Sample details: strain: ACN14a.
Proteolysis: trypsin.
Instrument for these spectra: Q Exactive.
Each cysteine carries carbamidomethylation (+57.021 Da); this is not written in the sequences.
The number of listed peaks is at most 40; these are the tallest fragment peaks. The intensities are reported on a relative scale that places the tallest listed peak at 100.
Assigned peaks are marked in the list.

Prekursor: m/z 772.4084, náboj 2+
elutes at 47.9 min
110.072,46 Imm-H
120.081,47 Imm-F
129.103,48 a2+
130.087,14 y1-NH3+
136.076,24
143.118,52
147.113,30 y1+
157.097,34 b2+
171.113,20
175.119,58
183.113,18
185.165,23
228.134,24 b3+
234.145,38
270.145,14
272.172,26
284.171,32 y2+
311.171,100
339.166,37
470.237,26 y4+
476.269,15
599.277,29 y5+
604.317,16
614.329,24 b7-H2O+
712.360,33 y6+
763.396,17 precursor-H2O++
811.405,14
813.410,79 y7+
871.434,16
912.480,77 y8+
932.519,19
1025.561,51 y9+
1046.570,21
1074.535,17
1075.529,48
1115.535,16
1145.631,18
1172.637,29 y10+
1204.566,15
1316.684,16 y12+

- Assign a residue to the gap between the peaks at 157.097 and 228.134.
  The step is 71.037; alanine (A) has residue mass 71.037 and matches it.

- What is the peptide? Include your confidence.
  VGAGSFLVTLEGEHK - 99%

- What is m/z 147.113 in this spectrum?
  The signal at m/z 147.113 corresponds to y1+, namely the last residue (K), charge 1+.